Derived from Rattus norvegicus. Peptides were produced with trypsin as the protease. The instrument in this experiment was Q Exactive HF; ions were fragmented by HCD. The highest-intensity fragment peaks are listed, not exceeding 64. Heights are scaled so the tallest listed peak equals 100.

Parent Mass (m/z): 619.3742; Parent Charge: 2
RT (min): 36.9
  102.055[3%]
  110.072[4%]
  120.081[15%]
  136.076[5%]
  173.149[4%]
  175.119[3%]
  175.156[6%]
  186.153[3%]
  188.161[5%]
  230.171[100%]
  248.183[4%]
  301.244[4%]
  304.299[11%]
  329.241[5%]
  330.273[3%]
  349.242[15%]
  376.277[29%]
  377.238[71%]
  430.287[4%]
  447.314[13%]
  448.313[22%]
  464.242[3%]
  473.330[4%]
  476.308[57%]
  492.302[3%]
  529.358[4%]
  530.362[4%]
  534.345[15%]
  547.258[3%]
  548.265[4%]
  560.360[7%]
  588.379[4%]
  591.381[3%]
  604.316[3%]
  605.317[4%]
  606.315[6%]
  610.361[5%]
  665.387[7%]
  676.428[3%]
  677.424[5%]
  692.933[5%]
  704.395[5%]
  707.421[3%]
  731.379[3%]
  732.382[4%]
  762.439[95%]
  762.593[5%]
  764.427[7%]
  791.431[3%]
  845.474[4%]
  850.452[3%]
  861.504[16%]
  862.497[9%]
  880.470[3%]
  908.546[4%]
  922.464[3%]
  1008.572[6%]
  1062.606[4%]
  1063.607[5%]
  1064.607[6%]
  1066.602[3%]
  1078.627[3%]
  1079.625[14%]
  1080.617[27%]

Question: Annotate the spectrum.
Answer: 120.081 [F immonium], 230.171 [tag ion], 349.242 [a1], 376.277 [y1], 377.238 [b1], 430.287 [y2-NH3], 447.314 [y2], 448.313 [a2], 476.308 [b2], 534.345 [y3], 610.361 [p-H2O++], 665.387 [y4], 704.395 [b4], 762.439 [y5], 791.431 [b5], 861.504 [y6]

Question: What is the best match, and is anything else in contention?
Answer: [+229.1629]-FVPMSAK[+229.1629]
Match confidence: firm, 99%
Also possible: none in contention

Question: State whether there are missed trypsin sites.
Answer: No, none.

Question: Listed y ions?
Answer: y1, y2, y3, y4, y5 and y6.